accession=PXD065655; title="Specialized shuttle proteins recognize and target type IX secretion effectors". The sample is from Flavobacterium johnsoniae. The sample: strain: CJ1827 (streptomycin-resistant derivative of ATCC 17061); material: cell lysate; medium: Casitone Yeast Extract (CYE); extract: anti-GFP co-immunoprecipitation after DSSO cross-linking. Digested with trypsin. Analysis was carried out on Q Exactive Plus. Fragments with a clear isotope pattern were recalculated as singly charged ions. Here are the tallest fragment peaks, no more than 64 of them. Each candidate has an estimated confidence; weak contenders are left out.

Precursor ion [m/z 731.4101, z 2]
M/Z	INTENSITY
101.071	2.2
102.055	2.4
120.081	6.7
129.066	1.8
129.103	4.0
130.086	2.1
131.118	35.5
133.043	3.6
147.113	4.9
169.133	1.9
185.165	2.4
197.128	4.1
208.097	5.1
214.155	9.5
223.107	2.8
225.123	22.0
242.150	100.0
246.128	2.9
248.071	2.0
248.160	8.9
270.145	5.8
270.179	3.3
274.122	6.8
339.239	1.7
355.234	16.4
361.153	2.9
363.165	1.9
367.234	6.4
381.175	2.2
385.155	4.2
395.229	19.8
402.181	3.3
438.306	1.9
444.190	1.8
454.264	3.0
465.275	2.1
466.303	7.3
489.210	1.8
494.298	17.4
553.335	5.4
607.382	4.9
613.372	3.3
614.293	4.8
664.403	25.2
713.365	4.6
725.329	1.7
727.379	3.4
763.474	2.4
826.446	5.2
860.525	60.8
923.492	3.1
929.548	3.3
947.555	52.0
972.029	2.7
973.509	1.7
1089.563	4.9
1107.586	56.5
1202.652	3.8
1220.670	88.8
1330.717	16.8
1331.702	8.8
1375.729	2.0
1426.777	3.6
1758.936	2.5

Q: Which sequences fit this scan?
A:
1) IQLC[+57.0215]SPVGLVFTK, 99%

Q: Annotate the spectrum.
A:
  101.07 imm. Q
  120.08 imm. F
  129.10 y1-H2O
  130.09 y1-NH3
  133.04 imm. C(cam)
  147.11 y1
  169.13 internal PV-CO
  197.13 internal PV
  214.16 a2
  225.12 b2-NH3
  242.15 b2
  246.13 internal LC[+57.0215]-CO
  248.07 internal C[+57.0215]S
  248.16 y2
  270.18 internal VGL
  274.12 internal LC[+57.0215]
  355.23 b3
  361.15 internal LC[+57.0215]S
  367.23 internal PVGL
  395.23 y3
  402.18 internal QLC[+57.0215]
  444.19 internal C[+57.0215]SPV
  465.28 y9-H2O++
  466.30 internal PVGLV
  489.21 internal QLC[+57.0215]S
  494.30 y4
  607.38 y5
  613.37 internal PVGLVF
  664.40 y6
  763.47 y7
  860.53 y8
  929.55 y9-H2O
  947.56 y9
  1107.59 y10
  1202.65 y11-H2O
  1220.67 y11
  1330.72 y12-H2O
  1331.70 y12-NH3

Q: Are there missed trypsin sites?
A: Count: 0.